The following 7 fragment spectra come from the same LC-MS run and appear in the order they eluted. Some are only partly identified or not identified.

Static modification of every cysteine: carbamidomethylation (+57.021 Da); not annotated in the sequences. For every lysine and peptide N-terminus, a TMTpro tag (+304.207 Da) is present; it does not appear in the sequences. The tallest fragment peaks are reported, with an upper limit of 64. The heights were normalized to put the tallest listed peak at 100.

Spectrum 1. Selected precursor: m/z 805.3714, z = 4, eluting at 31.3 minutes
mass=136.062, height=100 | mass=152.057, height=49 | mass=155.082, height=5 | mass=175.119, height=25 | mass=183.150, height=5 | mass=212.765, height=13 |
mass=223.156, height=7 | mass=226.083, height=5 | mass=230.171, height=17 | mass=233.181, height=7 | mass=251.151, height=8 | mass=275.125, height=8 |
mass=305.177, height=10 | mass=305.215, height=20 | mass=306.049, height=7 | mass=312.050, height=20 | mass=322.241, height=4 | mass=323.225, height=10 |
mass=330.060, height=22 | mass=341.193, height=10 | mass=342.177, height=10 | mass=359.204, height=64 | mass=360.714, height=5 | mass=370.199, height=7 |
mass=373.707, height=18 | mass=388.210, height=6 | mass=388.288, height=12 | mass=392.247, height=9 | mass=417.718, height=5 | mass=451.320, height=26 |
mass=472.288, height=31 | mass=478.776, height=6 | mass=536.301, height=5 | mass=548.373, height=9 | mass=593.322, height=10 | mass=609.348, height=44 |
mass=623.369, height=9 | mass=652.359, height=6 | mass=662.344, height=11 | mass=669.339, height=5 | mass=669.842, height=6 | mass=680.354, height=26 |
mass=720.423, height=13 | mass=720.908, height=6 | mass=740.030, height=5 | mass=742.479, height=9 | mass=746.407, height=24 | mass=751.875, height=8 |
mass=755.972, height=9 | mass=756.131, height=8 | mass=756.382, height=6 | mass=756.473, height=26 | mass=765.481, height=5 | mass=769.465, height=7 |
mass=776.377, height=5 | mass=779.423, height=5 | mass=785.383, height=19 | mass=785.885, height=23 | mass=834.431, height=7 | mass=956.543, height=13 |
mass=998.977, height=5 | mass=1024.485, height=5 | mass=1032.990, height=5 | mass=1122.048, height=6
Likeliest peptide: SGSGSVGNGSSRYS(+79.97)PSQNS(+79.97)PIHHIPSR as its M+2 isotope
Posterior probability: 0.60
Alternative assignments: SGSGSVGNGSSRYS(+79.97)PS(+79.97)QNSPIHHIPSR as its M+2 isotope (0.10); SGSGSVGNGSS(+79.97)RYSPSQNS(+79.97)PIHHIPSR as its M+2 isotope (0.05); SGSGSVGNGS(+79.97)SRYSPSQNS(+79.97)PIHHIPSR as its M+2 isotope (0.05); something else (0.20)
Fragment annotation, taking the likeliest candidate:
mass=136.062, height=100 n/a | mass=152.057, height=49 n/a | mass=155.082, height=5 n/a | mass=175.119, height=25 y1 | mass=183.150, height=5 n/a | mass=212.765, height=13 n/a |
mass=223.156, height=7 n/a | mass=226.083, height=5 n/a | mass=230.171, height=17 n/a | mass=233.181, height=7 n/a | mass=251.151, height=8 n/a | mass=275.125, height=8 n/a |
mass=305.177, height=10 y5^2+ | mass=305.215, height=20 intact tag | mass=306.049, height=7 n/a | mass=312.050, height=20 n/a | mass=322.241, height=4 n/a | mass=323.225, height=10 n/a |
mass=330.060, height=22 n/a | mass=341.193, height=10 y3-H2O | mass=342.177, height=10 y3-NH3 | mass=359.204, height=64 y3 | mass=360.714, height=5 n/a | mass=370.199, height=7 n/a |
mass=373.707, height=18 y6^2+ | mass=388.210, height=6 internal IHH | mass=388.288, height=12 n/a | mass=392.247, height=9 b1 | mass=417.718, height=5 n/a | mass=451.320, height=26 n/a |
mass=472.288, height=31 y4 | mass=478.776, height=6 y8^2+ | mass=536.301, height=5 b3 | mass=548.373, height=9 n/a | mass=593.322, height=10 b4 | mass=609.348, height=44 y5 |
mass=623.369, height=9 n/a | mass=652.359, height=6 a5 | mass=662.344, height=11 b5-H2O | mass=669.339, height=5 b12^2+ | mass=669.842, height=6 b12^2+ iso1 | mass=680.354, height=26 b5 |
mass=720.423, height=13 n/a | mass=720.908, height=6 n/a | mass=740.030, height=5 n/a | mass=742.479, height=9 n/a | mass=746.407, height=24 y6 | mass=751.875, height=8 n/a |
mass=755.972, height=9 n/a | mass=756.131, height=8 n/a | mass=756.382, height=6 n/a | mass=756.473, height=26 n/a | mass=765.481, height=5 n/a | mass=769.465, height=7 n/a |
mass=776.377, height=5 n/a | mass=779.423, height=5 b6 | mass=785.383, height=19 b14-H3PO4^2+ | mass=785.885, height=23 b14-H3PO4^2+ iso1 | mass=834.431, height=7 n/a | mass=956.543, height=13 y8 |
mass=998.977, height=5 n/a | mass=1024.485, height=5 n/a | mass=1032.990, height=5 n/a | mass=1122.048, height=6 n/a

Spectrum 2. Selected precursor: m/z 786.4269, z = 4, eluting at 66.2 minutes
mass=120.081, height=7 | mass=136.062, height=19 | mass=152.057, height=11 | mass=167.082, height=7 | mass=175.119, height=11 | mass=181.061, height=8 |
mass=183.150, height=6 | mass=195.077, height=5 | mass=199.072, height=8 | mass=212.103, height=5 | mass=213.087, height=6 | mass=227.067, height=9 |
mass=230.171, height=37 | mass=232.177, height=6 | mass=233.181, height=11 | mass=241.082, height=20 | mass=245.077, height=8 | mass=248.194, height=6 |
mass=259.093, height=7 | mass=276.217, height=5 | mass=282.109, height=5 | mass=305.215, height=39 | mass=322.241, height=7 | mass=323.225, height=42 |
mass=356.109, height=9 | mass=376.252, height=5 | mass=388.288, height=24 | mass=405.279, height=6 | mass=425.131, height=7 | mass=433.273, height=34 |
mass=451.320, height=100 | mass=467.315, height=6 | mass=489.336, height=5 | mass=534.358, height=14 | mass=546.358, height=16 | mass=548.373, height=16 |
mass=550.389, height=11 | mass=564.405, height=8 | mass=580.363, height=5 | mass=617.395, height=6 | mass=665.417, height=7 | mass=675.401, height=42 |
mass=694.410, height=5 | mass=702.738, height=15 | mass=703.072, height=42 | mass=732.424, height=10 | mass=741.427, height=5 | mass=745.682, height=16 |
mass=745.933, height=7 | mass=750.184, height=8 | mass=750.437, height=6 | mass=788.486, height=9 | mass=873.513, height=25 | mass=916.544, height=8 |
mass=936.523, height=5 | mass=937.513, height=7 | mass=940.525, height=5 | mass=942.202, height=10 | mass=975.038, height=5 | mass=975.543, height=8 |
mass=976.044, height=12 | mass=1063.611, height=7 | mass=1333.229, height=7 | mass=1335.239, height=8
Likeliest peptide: QIEIQFAQGDRKT(+79.97)PNQM(+15.99)K as its M+2 isotope
Posterior probability: 0.85
Alternative assignments: something else (0.15)
Fragment annotation:
mass=120.081, height=7 imm(F) | mass=136.062, height=19 n/a | mass=152.057, height=11 n/a | mass=167.082, height=7 n/a | mass=175.119, height=11 n/a | mass=181.061, height=8 n/a |
mass=183.150, height=6 n/a | mass=195.077, height=5 n/a | mass=199.072, height=8 n/a | mass=212.103, height=5 n/a | mass=213.087, height=6 n/a | mass=227.067, height=9 n/a |
mass=230.171, height=37 n/a | mass=232.177, height=6 n/a | mass=233.181, height=11 n/a | mass=241.082, height=20 n/a | mass=245.077, height=8 n/a | mass=248.194, height=6 n/a |
mass=259.093, height=7 n/a | mass=276.217, height=5 n/a | mass=282.109, height=5 n/a | mass=305.215, height=39 intact tag | mass=322.241, height=7 n/a | mass=323.225, height=42 n/a |
mass=356.109, height=9 n/a | mass=376.252, height=5 n/a | mass=388.288, height=24 n/a | mass=405.279, height=6 a1 | mass=425.131, height=7 n/a | mass=433.273, height=34 b1 |
mass=451.320, height=100 y1 | mass=467.315, height=6 n/a | mass=489.336, height=5 n/a | mass=534.358, height=14 y2-CH4SO | mass=546.358, height=16 b2 | mass=548.373, height=16 n/a |
mass=550.389, height=11 n/a | mass=564.405, height=8 n/a | mass=580.363, height=5 n/a | mass=617.395, height=6 n/a | mass=665.417, height=7 n/a | mass=675.401, height=42 b3 |
mass=694.410, height=5 n/a | mass=702.738, height=15 n/a | mass=703.072, height=42 n/a | mass=732.424, height=10 n/a | mass=741.427, height=5 n/a | mass=745.682, height=16 n/a |
mass=745.933, height=7 n/a | mass=750.184, height=8 n/a | mass=750.437, height=6 n/a | mass=788.486, height=9 b4 | mass=873.513, height=25 y5-CH4SO | mass=916.544, height=8 b5 |
mass=936.523, height=5 n/a | mass=937.513, height=7 y5 | mass=940.525, height=5 n/a | mass=942.202, height=10 n/a | mass=975.038, height=5 n/a | mass=975.543, height=8 n/a |
mass=976.044, height=12 n/a | mass=1063.611, height=7 b6 | mass=1333.229, height=7 n/a | mass=1335.239, height=8 n/a

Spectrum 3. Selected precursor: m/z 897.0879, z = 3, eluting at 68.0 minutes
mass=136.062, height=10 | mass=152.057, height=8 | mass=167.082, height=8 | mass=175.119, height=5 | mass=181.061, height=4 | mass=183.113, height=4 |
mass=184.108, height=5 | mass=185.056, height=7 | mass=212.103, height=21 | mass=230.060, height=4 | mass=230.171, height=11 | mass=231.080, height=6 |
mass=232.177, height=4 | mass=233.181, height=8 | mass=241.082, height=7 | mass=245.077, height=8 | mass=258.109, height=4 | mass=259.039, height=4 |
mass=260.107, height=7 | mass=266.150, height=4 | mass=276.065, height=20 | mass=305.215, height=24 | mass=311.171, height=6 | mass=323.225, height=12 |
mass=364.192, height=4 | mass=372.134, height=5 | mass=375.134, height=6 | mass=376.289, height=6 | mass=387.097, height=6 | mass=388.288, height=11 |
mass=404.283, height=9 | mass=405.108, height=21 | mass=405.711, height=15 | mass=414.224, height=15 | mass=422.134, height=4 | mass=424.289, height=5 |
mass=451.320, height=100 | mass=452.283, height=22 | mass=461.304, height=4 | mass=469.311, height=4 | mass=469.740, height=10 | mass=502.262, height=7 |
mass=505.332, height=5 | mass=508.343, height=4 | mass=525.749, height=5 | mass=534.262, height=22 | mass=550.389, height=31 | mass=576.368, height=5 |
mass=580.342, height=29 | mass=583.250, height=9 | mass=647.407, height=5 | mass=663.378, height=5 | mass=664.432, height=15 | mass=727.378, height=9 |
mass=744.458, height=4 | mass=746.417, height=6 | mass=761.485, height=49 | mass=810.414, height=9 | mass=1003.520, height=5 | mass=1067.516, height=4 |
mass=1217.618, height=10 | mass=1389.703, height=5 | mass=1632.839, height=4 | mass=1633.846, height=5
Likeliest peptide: FQM(+15.99)T(+79.97)QEVVCDECPNVK as its M+1 isotope
Posterior probability: 0.99
Alternative assignments: n/a
Fragment annotation:
mass=136.062, height=10 n/a | mass=152.057, height=8 n/a | mass=167.082, height=8 n/a | mass=175.119, height=5 n/a | mass=181.061, height=4 n/a | mass=183.113, height=4 n/a |
mass=184.108, height=5 internal PN-CO | mass=185.056, height=7 n/a | mass=212.103, height=21 internal PN | mass=230.060, height=4 n/a | mass=230.171, height=11 n/a | mass=231.080, height=6 n/a |
mass=232.177, height=4 n/a | mass=233.181, height=8 n/a | mass=241.082, height=7 n/a | mass=245.077, height=8 internal DE | mass=258.109, height=4 internal QE | mass=259.039, height=4 n/a |
mass=260.107, height=7 internal VC | mass=266.150, height=4 n/a | mass=276.065, height=20 internal CD | mass=305.215, height=24 intact tag | mass=311.171, height=6 internal PNV | mass=323.225, height=12 n/a |
mass=364.192, height=4 n/a | mass=372.134, height=5 internal CPN | mass=375.134, height=6 internal VCD | mass=376.289, height=6 n/a | mass=387.097, height=6 internal CDE-H2O | mass=388.288, height=11 n/a |
mass=404.283, height=9 n/a | mass=405.108, height=21 internal CDE | mass=405.711, height=15 n/a | mass=414.224, height=15 n/a | mass=422.134, height=4 n/a | mass=424.289, height=5 a1 |
mass=451.320, height=100 y1 | mass=452.283, height=22 b1 | mass=461.304, height=4 n/a | mass=469.311, height=4 n/a | mass=469.740, height=10 n/a | mass=502.262, height=7 n/a |
mass=505.332, height=5 n/a | mass=508.343, height=4 n/a | mass=525.749, height=5 n/a | mass=534.262, height=22 n/a | mass=550.389, height=31 y2 | mass=576.368, height=5 n/a |
mass=580.342, height=29 b2 | mass=583.250, height=9 n/a | mass=647.407, height=5 y3-NH3 | mass=663.378, height=5 b3-CH4SO | mass=664.432, height=15 y3 | mass=727.378, height=9 b3 |
mass=744.458, height=4 y4-NH3 | mass=746.417, height=6 n/a | mass=761.485, height=49 y4 | mass=810.414, height=9 b4-H3PO4 | mass=1003.520, height=5 n/a | mass=1067.516, height=4 b6-H3PO4 |
mass=1217.618, height=10 n/a | mass=1389.703, height=5 n/a | mass=1632.839, height=4 n/a | mass=1633.846, height=5 n/a

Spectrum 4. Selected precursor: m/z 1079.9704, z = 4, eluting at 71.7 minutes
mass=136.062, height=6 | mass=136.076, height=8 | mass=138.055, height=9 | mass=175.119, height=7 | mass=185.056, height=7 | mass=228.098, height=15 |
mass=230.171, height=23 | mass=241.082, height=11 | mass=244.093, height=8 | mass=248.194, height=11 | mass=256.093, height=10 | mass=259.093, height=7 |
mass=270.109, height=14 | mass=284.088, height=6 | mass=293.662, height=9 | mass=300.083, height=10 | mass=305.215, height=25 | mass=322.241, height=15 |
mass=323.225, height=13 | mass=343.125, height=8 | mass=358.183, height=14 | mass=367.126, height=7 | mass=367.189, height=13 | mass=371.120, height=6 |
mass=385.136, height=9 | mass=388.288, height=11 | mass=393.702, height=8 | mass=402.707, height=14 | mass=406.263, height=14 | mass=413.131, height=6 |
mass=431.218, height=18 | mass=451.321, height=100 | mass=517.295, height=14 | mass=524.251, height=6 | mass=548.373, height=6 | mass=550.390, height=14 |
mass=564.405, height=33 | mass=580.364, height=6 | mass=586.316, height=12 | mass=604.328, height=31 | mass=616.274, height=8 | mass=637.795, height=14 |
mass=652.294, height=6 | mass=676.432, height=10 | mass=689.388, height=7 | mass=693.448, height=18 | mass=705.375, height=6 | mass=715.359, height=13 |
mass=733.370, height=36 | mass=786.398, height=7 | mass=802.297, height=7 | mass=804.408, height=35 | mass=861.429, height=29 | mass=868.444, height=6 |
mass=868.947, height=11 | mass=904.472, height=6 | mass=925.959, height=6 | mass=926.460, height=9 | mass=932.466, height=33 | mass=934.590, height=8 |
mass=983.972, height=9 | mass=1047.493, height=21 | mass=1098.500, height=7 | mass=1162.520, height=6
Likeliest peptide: M(+15.99)ES(+79.97)EAGADDSAEEGDLLDDDDNEDRGDDQLELK as its M+1 isotope
Posterior probability: 0.70
Alternative assignments: M(+15.99)ESEAGADDS(+79.97)AEEGDLLDDDDNEDRGDDQLELK as its M+1 isotope (0.15)
Fragment annotation, taking the likeliest candidate:
mass=136.062, height=6 n/a | mass=136.076, height=8 n/a | mass=138.055, height=9 n/a | mass=175.119, height=7 n/a | mass=185.056, height=7 n/a | mass=228.098, height=15 n/a |
mass=230.171, height=23 n/a | mass=241.082, height=11 n/a | mass=244.093, height=8 internal GAD | mass=248.194, height=11 n/a | mass=256.093, height=10 n/a | mass=259.093, height=7 n/a |
mass=270.109, height=14 n/a | mass=284.088, height=6 n/a | mass=293.662, height=9 n/a | mass=300.083, height=10 n/a | mass=305.215, height=25 intact tag | mass=322.241, height=15 n/a |
mass=323.225, height=13 n/a | mass=343.125, height=8 n/a | mass=358.183, height=14 n/a | mass=367.126, height=7 n/a | mass=367.189, height=13 n/a | mass=371.120, height=6 n/a |
mass=385.136, height=9 n/a | mass=388.288, height=11 n/a | mass=393.702, height=8 n/a | mass=402.707, height=14 n/a | mass=406.263, height=14 n/a | mass=413.131, height=6 n/a |
mass=431.218, height=18 n/a | mass=451.321, height=100 y1 | mass=517.295, height=14 b2-CH4SO | mass=524.251, height=6 n/a | mass=548.373, height=6 n/a | mass=550.390, height=14 n/a |
mass=564.405, height=33 y2 | mass=580.364, height=6 n/a | mass=586.316, height=12 n/a | mass=604.328, height=31 n/a | mass=616.274, height=8 n/a | mass=637.795, height=14 n/a |
mass=652.294, height=6 n/a | mass=676.432, height=10 n/a | mass=689.388, height=7 y9^2+ | mass=693.448, height=18 y3 | mass=705.375, height=6 n/a | mass=715.359, height=13 n/a |
mass=733.370, height=36 n/a | mass=786.398, height=7 n/a | mass=802.297, height=7 n/a | mass=804.408, height=35 n/a | mass=861.429, height=29 n/a | mass=868.444, height=6 y12^2+ |
mass=868.947, height=11 y12^2+ iso1 | mass=904.472, height=6 n/a | mass=925.959, height=6 y13^2+ | mass=926.460, height=9 y13^2+ iso1 | mass=932.466, height=33 n/a | mass=934.590, height=8 y5 |
mass=983.972, height=9 n/a | mass=1047.493, height=21 n/a | mass=1098.500, height=7 y16^2+ | mass=1162.520, height=6 n/a

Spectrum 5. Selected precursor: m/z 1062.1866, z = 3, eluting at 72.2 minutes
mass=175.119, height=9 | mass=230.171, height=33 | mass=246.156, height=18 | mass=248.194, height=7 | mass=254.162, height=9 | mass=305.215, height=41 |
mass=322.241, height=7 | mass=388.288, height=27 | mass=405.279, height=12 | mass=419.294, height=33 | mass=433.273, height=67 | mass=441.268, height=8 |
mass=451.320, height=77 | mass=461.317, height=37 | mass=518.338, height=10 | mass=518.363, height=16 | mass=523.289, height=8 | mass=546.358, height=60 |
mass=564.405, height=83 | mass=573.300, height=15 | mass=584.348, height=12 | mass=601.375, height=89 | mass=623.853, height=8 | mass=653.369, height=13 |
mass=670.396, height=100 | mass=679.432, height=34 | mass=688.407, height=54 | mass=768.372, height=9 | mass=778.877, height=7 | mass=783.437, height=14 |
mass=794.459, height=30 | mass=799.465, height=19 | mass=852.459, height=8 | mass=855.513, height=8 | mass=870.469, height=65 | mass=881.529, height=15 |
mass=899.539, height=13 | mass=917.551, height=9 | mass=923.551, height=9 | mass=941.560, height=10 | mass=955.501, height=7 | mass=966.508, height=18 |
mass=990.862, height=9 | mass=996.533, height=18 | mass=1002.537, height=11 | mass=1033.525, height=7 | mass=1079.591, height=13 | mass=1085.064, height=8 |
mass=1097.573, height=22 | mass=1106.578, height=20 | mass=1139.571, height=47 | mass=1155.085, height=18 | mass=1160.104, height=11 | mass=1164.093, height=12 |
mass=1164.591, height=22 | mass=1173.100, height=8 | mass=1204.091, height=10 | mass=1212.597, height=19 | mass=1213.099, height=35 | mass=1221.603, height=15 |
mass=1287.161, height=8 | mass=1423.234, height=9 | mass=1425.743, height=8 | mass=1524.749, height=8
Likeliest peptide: RGTS(+79.97)PRPPEGGLGYS(+79.97)QLGDDDLK as its M+1 isotope
Posterior probability: 0.60
Alternative assignments: RGTS(+79.97)PRPPEGGLGY(+79.97)SQLGDDDLK as its M+1 isotope (0.20); something else (0.20)
Fragment annotation, taking the likeliest candidate:
mass=175.119, height=9 n/a | mass=230.171, height=33 n/a | mass=246.156, height=18 n/a | mass=248.194, height=7 n/a | mass=254.162, height=9 n/a | mass=305.215, height=41 intact tag |
mass=322.241, height=7 n/a | mass=388.288, height=27 n/a | mass=405.279, height=12 n/a | mass=419.294, height=33 n/a | mass=433.273, height=67 n/a | mass=441.268, height=8 n/a |
mass=451.320, height=77 y1 | mass=461.317, height=37 b1 | mass=518.338, height=10 b2 | mass=518.363, height=16 n/a | mass=523.289, height=8 n/a | mass=546.358, height=60 n/a |
mass=564.405, height=83 y2 | mass=573.300, height=15 n/a | mass=584.348, height=12 n/a | mass=601.375, height=89 b3-H2O | mass=623.853, height=8 n/a | mass=653.369, height=13 n/a |
mass=670.396, height=100 n/a | mass=679.432, height=34 y3 | mass=688.407, height=54 b4-H3PO4 | mass=768.372, height=9 b4-H2O | mass=778.877, height=7 n/a | mass=783.437, height=14 n/a |
mass=794.459, height=30 y4 | mass=799.465, height=19 n/a | mass=852.459, height=8 n/a | mass=855.513, height=8 n/a | mass=870.469, height=65 n/a | mass=881.529, height=15 n/a |
mass=899.539, height=13 n/a | mass=917.551, height=9 n/a | mass=923.551, height=9 n/a | mass=941.560, height=10 b6-H3PO4 | mass=955.501, height=7 n/a | mass=966.508, height=18 y6 |
mass=990.862, height=9 n/a | mass=996.533, height=18 n/a | mass=1002.537, height=11 n/a | mass=1033.525, height=7 n/a | mass=1079.591, height=13 y7 | mass=1085.064, height=8 n/a |
mass=1097.573, height=22 n/a | mass=1106.578, height=20 n/a | mass=1139.571, height=47 n/a | mass=1155.085, height=18 n/a | mass=1160.104, height=11 n/a | mass=1164.093, height=12 n/a |
mass=1164.591, height=22 n/a | mass=1173.100, height=8 n/a | mass=1204.091, height=10 n/a | mass=1212.597, height=19 n/a | mass=1213.099, height=35 n/a | mass=1221.603, height=15 n/a |
mass=1287.161, height=8 n/a | mass=1423.234, height=9 n/a | mass=1425.743, height=8 n/a | mass=1524.749, height=8 n/a

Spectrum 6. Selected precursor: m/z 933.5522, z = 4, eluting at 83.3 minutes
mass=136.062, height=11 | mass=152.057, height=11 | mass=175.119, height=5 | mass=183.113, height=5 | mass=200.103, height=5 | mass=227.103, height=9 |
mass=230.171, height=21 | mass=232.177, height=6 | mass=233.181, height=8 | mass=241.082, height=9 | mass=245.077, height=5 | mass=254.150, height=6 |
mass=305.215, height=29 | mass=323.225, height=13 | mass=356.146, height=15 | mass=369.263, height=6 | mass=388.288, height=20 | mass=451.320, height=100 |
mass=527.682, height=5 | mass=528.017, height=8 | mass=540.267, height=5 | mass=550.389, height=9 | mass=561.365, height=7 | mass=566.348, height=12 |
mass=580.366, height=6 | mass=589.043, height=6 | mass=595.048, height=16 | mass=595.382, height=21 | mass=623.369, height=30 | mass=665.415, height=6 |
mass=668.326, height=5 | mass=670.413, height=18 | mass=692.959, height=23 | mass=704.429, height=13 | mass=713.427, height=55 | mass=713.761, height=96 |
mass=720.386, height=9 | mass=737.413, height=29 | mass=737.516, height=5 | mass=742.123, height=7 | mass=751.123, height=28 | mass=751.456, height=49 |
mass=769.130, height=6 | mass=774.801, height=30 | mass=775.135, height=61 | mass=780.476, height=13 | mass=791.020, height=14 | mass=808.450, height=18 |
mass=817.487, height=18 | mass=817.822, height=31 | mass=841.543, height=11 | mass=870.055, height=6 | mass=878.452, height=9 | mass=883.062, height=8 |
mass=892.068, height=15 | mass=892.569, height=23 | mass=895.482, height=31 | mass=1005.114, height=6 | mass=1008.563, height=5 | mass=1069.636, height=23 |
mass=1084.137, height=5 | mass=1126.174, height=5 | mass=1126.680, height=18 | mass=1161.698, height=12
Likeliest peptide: KQSKPVTTPEEIAQVATISANGDK as its M+2 isotope
Posterior probability: 0.98
Alternative assignments: n/a
Fragment annotation:
mass=136.062, height=11 n/a | mass=152.057, height=11 n/a | mass=175.119, height=5 n/a | mass=183.113, height=5 n/a | mass=200.103, height=5 internal AQ | mass=227.103, height=9 internal PE |
mass=230.171, height=21 n/a | mass=232.177, height=6 n/a | mass=233.181, height=8 n/a | mass=241.082, height=9 n/a | mass=245.077, height=5 n/a | mass=254.150, height=6 n/a |
mass=305.215, height=29 intact tag | mass=323.225, height=13 n/a | mass=356.146, height=15 internal PEE | mass=369.263, height=6 b1^2+ | mass=388.288, height=20 n/a | mass=451.320, height=100 y1 |
mass=527.682, height=5 b6^3+ | mass=528.017, height=8 b6^3+ iso1 | mass=540.267, height=5 internal PEEIA | mass=550.389, height=9 n/a | mass=561.365, height=7 b7^3+ | mass=566.348, height=12 y2 |
mass=580.366, height=6 n/a | mass=589.043, height=6 n/a | mass=595.048, height=16 b8^3+ | mass=595.382, height=21 b8^3+ iso1 | mass=623.369, height=30 y3 | mass=665.415, height=6 n/a |
mass=668.326, height=5 internal PEEIAQ | mass=670.413, height=18 b10^3+ | mass=692.959, height=23 b4^2+ | mass=704.429, height=13 n/a | mass=713.427, height=55 b11^3+ | mass=713.761, height=96 b11^3+ iso1 |
mass=720.386, height=9 y4-NH3 | mass=737.413, height=29 y4 | mass=737.516, height=5 b1 | mass=742.123, height=7 n/a | mass=751.123, height=28 b12^3+ | mass=751.456, height=49 b12^3+ iso1 |
mass=769.130, height=6 n/a | mass=774.801, height=30 b13^3+ | mass=775.135, height=61 b13^3+ iso1 | mass=780.476, height=13 n/a | mass=791.020, height=14 b6^2+ | mass=808.450, height=18 y5 |
mass=817.487, height=18 b14^3+ | mass=817.822, height=31 b14^3+ iso1 | mass=841.543, height=11 b7^2+ | mass=870.055, height=6 n/a | mass=878.452, height=9 y6-NH3 | mass=883.062, height=8 b8-H2O^2+ |
mass=892.068, height=15 b8^2+ | mass=892.569, height=23 b8^2+ iso1 | mass=895.482, height=31 y6 | mass=1005.114, height=6 b10^2+ | mass=1008.563, height=5 y7 | mass=1069.636, height=23 b11^2+ |
mass=1084.137, height=5 n/a | mass=1126.174, height=5 b12^2+ | mass=1126.680, height=18 b12^2+ iso1 | mass=1161.698, height=12 b13^2+

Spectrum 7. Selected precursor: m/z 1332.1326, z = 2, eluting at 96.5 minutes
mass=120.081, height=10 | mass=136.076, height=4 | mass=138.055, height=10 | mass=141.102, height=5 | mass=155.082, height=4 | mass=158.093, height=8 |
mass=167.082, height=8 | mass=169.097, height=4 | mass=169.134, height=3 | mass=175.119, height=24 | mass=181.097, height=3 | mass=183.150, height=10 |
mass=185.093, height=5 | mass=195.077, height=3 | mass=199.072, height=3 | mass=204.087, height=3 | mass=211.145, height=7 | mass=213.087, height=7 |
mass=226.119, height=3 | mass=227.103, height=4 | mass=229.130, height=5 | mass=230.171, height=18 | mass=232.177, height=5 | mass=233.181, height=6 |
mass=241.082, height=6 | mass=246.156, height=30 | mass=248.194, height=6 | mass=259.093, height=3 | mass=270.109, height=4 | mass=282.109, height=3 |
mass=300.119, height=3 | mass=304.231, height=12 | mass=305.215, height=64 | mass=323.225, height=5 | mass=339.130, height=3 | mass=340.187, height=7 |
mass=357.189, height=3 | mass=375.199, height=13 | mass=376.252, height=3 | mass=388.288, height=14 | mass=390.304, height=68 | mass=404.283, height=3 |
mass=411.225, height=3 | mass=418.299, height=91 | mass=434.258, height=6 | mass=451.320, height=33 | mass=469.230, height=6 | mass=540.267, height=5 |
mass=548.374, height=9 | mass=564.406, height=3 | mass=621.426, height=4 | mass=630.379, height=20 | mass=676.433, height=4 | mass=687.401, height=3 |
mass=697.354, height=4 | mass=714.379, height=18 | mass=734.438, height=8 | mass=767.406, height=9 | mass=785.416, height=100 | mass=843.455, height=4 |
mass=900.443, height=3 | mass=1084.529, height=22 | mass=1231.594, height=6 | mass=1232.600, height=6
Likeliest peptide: LPDGSS(+79.97)FTNQFPSDAPLEEAR as its M+1 isotope
Posterior probability: 0.45
Alternative assignments: LPDGS(+79.97)SFTNQFPSDAPLEEAR as its M+1 isotope (0.30); LPDGSSFT(+79.97)NQFPSDAPLEEAR as its M+1 isotope (0.15)
Fragment annotation, taking the likeliest candidate:
mass=120.081, height=10 imm(F) | mass=136.076, height=4 n/a | mass=138.055, height=10 n/a | mass=141.102, height=5 internal AP-CO | mass=155.082, height=4 n/a | mass=158.093, height=8 y1-NH3 |
mass=167.082, height=8 internal PS-H2O | mass=169.097, height=4 internal AP | mass=169.134, height=3 n/a | mass=175.119, height=24 y1 | mass=181.097, height=3 n/a | mass=183.150, height=10 internal PL-CO |
mass=185.093, height=5 internal PS | mass=195.077, height=3 n/a | mass=199.072, height=3 n/a | mass=204.087, height=3 n/a | mass=211.145, height=7 internal PL | mass=213.087, height=7 internal PD |
mass=226.119, height=3 n/a | mass=227.103, height=4 n/a | mass=229.130, height=5 y2-NH3 | mass=230.171, height=18 n/a | mass=232.177, height=5 n/a | mass=233.181, height=6 n/a |
mass=241.082, height=6 internal EE-H2O | mass=246.156, height=30 y2 | mass=248.194, height=6 n/a | mass=259.093, height=3 internal EE | mass=270.109, height=4 internal PDG | mass=282.109, height=3 internal PSD-H2O |
mass=300.119, height=3 internal PSD | mass=304.231, height=12 n/a | mass=305.215, height=64 intact tag | mass=323.225, height=5 n/a | mass=339.130, height=3 n/a | mass=340.187, height=7 internal PLE |
mass=357.189, height=3 y3-H2O | mass=375.199, height=13 y3 | mass=376.252, height=3 n/a | mass=388.288, height=14 n/a | mass=390.304, height=68 a1 | mass=404.283, height=3 n/a |
mass=411.225, height=3 internal APLE | mass=418.299, height=91 b1 | mass=434.258, height=6 n/a | mass=451.320, height=33 n/a | mass=469.230, height=6 internal PLEE | mass=540.267, height=5 internal PLEEA |
mass=548.374, height=9 n/a | mass=564.406, height=3 n/a | mass=621.426, height=4 n/a | mass=630.379, height=20 b3 | mass=676.433, height=4 n/a | mass=687.401, height=3 b4 |
mass=697.354, height=4 y6-NH3 | mass=714.379, height=18 y6 | mass=734.438, height=8 n/a | mass=767.406, height=9 y7-H2O | mass=785.416, height=100 y7 | mass=843.455, height=4 b6-H3PO4 |
mass=900.443, height=3 y8 | mass=1084.529, height=22 y10 | mass=1231.594, height=6 y11 | mass=1232.600, height=6 y11 iso1

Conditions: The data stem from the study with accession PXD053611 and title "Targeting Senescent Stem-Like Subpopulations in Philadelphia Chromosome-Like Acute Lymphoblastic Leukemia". The analysed material came from Mus musculus. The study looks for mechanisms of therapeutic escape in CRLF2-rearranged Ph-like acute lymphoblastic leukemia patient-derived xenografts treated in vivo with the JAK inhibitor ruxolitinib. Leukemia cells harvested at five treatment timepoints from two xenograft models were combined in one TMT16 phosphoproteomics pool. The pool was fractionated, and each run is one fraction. Sample details: run type: fraction series; material: leukemia cells from xenograft; health: CRLF2-rearranged Ph-like B-cell acute lymphoblastic leukemia; treatment: ruxolitinib in vivo; extract: TiO2 phosphopeptide enrichment; mixed channels: ruxolitinib 0, 3, 7, 28, 56 days in two xenograft models; fraction: 4. Digested with trypsin. For these measurements the instrument was Q Exactive HF and fragmentation was done by HCD.